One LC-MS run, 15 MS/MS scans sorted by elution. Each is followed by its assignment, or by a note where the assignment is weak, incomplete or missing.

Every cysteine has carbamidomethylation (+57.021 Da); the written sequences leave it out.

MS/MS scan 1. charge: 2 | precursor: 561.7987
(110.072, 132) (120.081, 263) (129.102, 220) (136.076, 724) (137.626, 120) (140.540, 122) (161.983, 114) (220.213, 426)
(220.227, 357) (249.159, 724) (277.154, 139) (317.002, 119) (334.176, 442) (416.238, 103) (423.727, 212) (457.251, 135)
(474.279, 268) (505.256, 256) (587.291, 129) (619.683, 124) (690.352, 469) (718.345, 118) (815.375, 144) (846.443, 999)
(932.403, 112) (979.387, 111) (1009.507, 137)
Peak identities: y1-H2O = 129.102 | Imm-Y = 136.076 | a2 = 249.159 | b2 = 277.154 | b3 = 334.176 | y8++ = 423.727 | y4-NH3 = 457.251 | y4 = 474.279 | y9++ = 505.256 | y6 = 690.352 | y8 = 846.443 | y9 = 1009.507
Hits:
* IYGVTDNGRK, probability 99%
Elemental formula: C48H79N15O16; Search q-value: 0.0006; Observed mass: 1121.583 Da

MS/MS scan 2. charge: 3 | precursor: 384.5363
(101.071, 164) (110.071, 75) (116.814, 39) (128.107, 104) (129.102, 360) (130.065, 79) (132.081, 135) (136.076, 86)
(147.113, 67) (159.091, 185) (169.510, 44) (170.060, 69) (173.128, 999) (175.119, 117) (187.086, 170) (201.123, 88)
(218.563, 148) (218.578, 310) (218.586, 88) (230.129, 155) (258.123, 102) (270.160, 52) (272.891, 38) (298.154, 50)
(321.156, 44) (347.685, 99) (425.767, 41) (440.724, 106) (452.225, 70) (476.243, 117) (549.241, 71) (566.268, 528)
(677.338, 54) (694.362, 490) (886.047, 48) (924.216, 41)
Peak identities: Imm-Y = 136.076 | Imm-W = 159.091 | a2 = 173.128 | y1 = 175.119 | b2 = 201.123 | internal AW-CO = 230.129 | internal AW = 258.123 | y2-NH3 = 321.156 | y5++ = 347.685 | y6++ = 440.724 | y3 = 452.225 | y7++ = 476.243 | y4-NH3 = 549.241 | y4 = 566.268 | y5-NH3 = 677.338 | y5 = 694.362
Hits:
* TVAWKNNYR, probability 99%
Elemental formula: C52H78N16O14; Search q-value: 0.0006; Observed mass: 1150.587 Da

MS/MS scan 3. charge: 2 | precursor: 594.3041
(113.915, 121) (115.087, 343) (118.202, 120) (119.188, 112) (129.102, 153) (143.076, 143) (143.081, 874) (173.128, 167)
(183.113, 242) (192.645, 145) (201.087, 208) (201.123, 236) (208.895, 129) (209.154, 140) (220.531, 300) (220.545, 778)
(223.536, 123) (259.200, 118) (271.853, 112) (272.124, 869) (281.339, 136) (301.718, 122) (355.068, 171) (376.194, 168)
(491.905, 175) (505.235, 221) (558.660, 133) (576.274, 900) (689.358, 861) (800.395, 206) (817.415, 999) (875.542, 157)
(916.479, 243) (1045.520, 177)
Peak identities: a2 = 115.087 | b2 = 143.081 | b3 = 272.124 | y7-NH3 = 800.395 | y7 = 817.415 | y8 = 916.479 | y9 = 1045.520
Hits:
* AAEVRETLNQG, probability 30%
Observed mass: 1186.594 Da

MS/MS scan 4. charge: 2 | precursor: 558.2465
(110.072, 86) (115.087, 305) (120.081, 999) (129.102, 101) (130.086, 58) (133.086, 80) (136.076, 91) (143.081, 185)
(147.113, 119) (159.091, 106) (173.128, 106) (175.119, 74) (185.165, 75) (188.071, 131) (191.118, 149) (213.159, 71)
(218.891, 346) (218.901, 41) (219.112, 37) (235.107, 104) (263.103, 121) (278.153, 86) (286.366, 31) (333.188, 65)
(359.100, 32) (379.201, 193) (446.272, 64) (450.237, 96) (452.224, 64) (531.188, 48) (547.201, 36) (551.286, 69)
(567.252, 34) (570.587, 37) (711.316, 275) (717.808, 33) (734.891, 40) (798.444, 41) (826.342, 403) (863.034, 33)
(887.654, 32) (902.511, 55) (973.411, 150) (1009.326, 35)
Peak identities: a2 = 115.087 | Imm-F = 120.081 | y1-H2O = 129.102 | y1-NH3 = 130.086 | b2 = 143.081 | y1 = 147.113 | internal AF-CO = 191.118 | internal AF = 219.112 | internal FD-CO = 235.107 | internal FD = 263.103 | y2 = 278.153 | y3 = 379.201 | y4 = 450.237 | b5-H2O = 547.201 | y5 = 551.286 | y6 = 711.316 | y7 = 826.342 | y8 = 973.411
Hits:
* AAFDCTATMK, probability 99%
Elemental formula: C46H74N12O16S2; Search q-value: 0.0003; Observed mass: 1114.478 Da

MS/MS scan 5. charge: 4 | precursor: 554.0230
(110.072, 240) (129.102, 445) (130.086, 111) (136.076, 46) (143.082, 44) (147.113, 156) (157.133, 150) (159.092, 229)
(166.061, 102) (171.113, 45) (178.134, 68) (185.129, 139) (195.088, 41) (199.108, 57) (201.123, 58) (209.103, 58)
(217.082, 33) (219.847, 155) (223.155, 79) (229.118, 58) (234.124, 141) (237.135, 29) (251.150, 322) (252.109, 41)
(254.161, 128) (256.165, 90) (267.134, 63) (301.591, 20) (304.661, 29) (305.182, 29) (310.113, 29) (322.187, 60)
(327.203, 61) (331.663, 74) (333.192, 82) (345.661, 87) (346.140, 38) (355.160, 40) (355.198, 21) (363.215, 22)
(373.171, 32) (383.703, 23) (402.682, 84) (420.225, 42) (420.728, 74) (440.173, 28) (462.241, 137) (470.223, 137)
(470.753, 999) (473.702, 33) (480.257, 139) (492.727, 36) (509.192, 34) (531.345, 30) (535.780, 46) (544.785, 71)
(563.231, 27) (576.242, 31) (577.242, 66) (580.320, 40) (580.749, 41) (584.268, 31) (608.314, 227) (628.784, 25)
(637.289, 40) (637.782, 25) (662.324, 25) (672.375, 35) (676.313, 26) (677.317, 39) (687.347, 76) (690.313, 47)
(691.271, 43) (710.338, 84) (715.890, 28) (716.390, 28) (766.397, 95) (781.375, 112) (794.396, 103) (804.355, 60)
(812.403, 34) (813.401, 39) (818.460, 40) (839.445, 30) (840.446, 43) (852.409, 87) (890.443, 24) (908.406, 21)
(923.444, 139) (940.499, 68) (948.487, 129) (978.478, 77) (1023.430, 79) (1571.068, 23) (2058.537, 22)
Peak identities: Imm-H = 110.072 | y1-H2O = 129.102 | y1-NH3 = 130.086 | y1 = 147.113 | Imm-W = 159.092 | a2 = 223.155 | b2 = 251.150 | b3 = 322.187 | y2 = 333.192 | b6++ = 345.661 | internal PEQ = 355.160 | internal PTGV = 355.198 | internal TGVD = 373.171 | b7++ = 402.682 | internal HACA = 440.173 | y7-NH3++ = 462.241 | internal PTGVD = 470.223 | y7++ = 470.753 | internal PRPE = 480.257 | b9-H2O++ = 492.727 | internal PRPEQ = 608.314 | b12++ = 637.289 | y5 = 687.347 | b6 = 690.313 | internal PRPEQW = 794.396 | b7 = 804.355 | y7 = 940.499
Hits:
* LHACAHNPTGVDPRPEQWK, probability 99%
Elemental formula: C96H145N31O28S; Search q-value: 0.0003; Observed mass: 2212.063 Da

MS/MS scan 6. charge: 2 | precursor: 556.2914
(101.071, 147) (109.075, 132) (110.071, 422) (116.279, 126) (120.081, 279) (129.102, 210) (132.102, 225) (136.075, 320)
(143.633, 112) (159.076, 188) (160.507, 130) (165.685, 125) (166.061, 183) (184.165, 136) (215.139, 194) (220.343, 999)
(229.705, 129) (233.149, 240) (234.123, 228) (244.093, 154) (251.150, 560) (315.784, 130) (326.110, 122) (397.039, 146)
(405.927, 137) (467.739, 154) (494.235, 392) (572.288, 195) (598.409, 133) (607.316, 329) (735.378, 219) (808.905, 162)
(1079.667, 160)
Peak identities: Imm-Q = 101.071 | Imm-H = 110.071 | y1 = 132.102 | y2-H2O = 215.139 | y2 = 233.149 | b2 = 251.150 | b4 = 494.235 | b5 = 607.316 | b6 = 735.378
Hits:
* LHNELQSGTL, probability 99%
Elemental formula: C47H78N14O17; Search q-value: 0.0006; Observed mass: 1110.568 Da

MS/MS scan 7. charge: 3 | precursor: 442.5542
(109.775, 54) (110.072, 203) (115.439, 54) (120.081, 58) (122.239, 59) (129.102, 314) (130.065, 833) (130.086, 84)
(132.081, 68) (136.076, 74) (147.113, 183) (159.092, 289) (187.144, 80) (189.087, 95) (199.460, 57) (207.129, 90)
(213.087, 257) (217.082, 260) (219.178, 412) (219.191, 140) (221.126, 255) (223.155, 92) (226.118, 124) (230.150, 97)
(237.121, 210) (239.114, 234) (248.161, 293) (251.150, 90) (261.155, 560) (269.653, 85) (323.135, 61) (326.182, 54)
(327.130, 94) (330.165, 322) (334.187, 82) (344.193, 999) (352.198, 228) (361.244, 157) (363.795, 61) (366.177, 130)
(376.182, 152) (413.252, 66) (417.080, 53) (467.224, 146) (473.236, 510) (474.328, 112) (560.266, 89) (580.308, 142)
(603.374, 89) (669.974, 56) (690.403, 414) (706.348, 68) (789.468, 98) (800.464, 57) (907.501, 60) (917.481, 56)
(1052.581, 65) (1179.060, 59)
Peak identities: Imm-H = 110.072 | y1-H2O = 129.102 | y1-NH3 = 130.086 | y1 = 147.113 | Imm-W = 159.092 | a2 = 187.144 | y4++ = 237.121 | y2 = 261.155 | internal PDN = 327.130 | b3-H2O = 334.187 | b3 = 352.198 | internal HLD = 366.177 | y3 = 376.182 | internal THLD = 467.224 | y4 = 473.236 | y5 = 560.266 | b5 = 580.308
Hits:
* ITHLDWSPDNK, probability 99%
Elemental formula: C59H88N16O19; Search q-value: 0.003; Observed mass: 1324.641 Da

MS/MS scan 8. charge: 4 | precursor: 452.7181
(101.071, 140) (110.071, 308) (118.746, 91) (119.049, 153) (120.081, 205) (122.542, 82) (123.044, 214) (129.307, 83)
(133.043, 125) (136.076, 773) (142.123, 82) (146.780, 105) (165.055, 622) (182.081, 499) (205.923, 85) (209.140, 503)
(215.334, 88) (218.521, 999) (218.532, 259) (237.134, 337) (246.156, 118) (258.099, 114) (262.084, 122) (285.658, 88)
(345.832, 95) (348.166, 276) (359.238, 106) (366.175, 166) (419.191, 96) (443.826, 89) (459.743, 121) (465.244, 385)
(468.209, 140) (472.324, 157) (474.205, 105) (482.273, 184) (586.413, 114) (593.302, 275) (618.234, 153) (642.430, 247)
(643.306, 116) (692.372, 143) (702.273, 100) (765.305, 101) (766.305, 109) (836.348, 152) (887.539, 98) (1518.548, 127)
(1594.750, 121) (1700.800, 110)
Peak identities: Imm-Q = 101.071 | Imm-H = 110.071 | Imm-F = 120.081 | Imm-Y = 136.076 | y1 = 182.081 | a2 = 209.140 | b2 = 237.134 | b3-H2O = 348.166 | b3 = 366.175 | internal VFGD = 419.191 | b4 = 465.244 | b5 = 593.302 | b11++ = 643.306 | b6 = 692.372
Hits:
* HVEVQVFGDHHGNAVY, probability 90%
Elemental formula: C81H114N24O24; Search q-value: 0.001; Observed mass: 1806.843 Da

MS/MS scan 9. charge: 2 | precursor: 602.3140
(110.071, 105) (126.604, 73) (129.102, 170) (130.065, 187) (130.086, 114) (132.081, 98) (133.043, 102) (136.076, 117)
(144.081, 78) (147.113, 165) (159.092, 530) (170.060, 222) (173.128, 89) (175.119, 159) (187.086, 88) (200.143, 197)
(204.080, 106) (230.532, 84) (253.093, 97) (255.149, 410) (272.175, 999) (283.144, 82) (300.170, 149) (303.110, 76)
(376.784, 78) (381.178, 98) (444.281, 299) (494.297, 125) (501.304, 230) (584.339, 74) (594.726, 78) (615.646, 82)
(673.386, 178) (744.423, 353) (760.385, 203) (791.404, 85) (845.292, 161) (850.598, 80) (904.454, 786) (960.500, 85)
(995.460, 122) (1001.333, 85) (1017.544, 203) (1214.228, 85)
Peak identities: y1-H2O = 129.102 | y1-NH3 = 130.086 | Imm-C(cam) = 133.043 | y1 = 147.113 | Imm-W = 159.092 | a2 = 272.175 | b2 = 300.170 | internal CAA = 303.110 | y4 = 444.281 | y5 = 501.304 | y6-H2O = 584.339 | y7 = 673.386 | y8 = 744.423 | y9 = 904.454 | y10 = 1017.544
Hits:
* WLCAATGPSIK, probability 99%
Elemental formula: C54H86N14O15S; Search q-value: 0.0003; Observed mass: 1202.613 Da

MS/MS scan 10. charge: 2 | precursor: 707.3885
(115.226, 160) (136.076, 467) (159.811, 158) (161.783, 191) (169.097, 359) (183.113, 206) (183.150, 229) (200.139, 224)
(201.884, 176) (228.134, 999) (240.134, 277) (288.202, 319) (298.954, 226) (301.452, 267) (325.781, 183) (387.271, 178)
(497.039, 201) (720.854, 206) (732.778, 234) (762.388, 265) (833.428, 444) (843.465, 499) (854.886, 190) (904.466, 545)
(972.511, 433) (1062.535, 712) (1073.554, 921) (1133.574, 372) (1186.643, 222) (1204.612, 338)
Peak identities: a2 = 200.139 | b2 = 228.134 | y8 = 843.465 | y9 = 972.511 | y10 = 1073.554 | y11 = 1186.643
Hits:
* QVLTELNGIPSSR, probability 90%
Elemental formula: C60H104N18O21; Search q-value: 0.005; Observed mass: 1412.762 Da

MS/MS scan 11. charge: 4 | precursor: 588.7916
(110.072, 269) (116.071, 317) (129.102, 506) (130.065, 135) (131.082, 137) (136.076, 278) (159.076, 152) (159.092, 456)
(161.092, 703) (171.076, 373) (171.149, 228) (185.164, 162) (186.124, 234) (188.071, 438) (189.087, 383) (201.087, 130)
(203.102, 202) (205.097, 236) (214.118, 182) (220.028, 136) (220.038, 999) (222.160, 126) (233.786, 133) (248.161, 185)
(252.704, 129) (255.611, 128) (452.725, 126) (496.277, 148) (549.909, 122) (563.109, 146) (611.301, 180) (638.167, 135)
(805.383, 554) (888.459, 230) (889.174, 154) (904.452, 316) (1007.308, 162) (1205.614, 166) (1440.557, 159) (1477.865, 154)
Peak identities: Imm-H = 110.072 | y2-NH3++ = 116.071 | y1-H2O = 129.102 | internal GT-CO = 131.082 | internal GT = 159.076 | Imm-W = 159.092 | a2 = 161.092 | b2-H2O = 171.076 | b2 = 189.087 | internal EA = 201.087 | internal TT = 203.102 | y2 = 248.161 | y8++ = 452.725 | y4 = 496.277 | y5 = 611.301 | y7 = 805.383 | y16++ = 888.459 | y8 = 904.452 | y11 = 1205.614
Hits:
* TSGTTEANAWKSTLVGHDTFTK, probability 90%
Elemental formula: C102H158N28O36; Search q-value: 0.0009; Observed mass: 2351.137 Da

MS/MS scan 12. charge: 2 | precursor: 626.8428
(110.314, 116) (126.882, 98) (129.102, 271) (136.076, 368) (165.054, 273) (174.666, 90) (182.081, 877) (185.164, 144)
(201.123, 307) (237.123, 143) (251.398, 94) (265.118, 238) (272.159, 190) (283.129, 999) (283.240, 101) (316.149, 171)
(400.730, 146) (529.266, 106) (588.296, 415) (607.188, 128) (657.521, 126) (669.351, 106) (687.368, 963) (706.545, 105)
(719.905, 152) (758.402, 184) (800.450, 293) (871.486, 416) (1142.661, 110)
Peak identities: Imm-Y = 136.076 | y1 = 182.081 | internal VT = 201.123 | y2-H2O = 265.118 | internal AVT = 272.159 | y2 = 283.129 | internal SDI = 316.149 | b8++ = 400.730 | b6 = 588.296 | b7-H2O = 669.351 | b7 = 687.368 | b8 = 800.450 | b9 = 871.486
Hits:
* SGKSDIVIAVTY, probability 99%
Elemental formula: C56H93N13O19; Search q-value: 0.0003; Observed mass: 1251.671 Da

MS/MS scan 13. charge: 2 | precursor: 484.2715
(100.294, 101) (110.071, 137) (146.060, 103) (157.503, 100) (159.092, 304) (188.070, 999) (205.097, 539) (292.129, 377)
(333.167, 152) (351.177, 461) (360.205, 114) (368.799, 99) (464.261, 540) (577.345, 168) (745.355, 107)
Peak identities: Imm-H = 110.071 | Imm-W = 159.092 | y1 = 205.097 | y2 = 292.129 | b3-H2O = 333.167 | b3 = 351.177 | b4 = 464.261 | b5 = 577.345
Hits:
* NVHIIVSW, probability 99%
Elemental formula: C46H70N12O11; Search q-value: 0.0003; Observed mass: 966.528 Da

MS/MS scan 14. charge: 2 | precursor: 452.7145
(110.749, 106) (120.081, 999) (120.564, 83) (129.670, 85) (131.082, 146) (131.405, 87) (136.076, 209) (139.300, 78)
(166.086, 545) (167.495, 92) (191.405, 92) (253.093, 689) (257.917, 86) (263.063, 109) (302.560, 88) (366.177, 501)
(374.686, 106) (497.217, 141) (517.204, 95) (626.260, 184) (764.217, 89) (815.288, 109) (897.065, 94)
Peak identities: Imm-F = 120.081 | y1 = 166.086 | b2 = 253.093 | b3 = 366.177 | b4 = 497.217 | b5 = 626.260
Hits:
* DHIMEIF, probability 99%
Elemental formula: C41H61N9O12S; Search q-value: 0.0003; Observed mass: 903.414 Da

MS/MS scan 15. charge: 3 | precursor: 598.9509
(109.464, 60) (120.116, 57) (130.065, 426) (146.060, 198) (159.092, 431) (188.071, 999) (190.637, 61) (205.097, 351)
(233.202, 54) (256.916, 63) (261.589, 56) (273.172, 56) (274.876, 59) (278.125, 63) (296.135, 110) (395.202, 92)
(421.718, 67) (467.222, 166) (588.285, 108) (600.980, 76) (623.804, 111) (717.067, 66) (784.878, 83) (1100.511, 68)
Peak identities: Imm-W = 159.092 | y1 = 205.097 | b3-H2O = 278.125 | b3 = 296.135 | b4 = 395.202 | b8++ = 467.222 | b10++ = 588.285 | b11++ = 623.804
Hits:
* ASHVIQHCLEAWSAW, probability 90%
Elemental formula: C81H115N23O22S; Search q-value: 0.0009; Observed mass: 1793.831 Da

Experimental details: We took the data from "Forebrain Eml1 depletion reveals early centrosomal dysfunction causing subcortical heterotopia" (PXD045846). The biological material was derived from Mus musculus. Recorded for this sample: strain: Neuro2A; material: cells; genotype: BioID-EML1 T243A mutant; treatment: biotin; dose: 0.05 mM; extract: streptavidin pull-down of biotinylated proteins. Proteolysis: trypsin. Data were collected with HCD fragmentation on Q Exactive.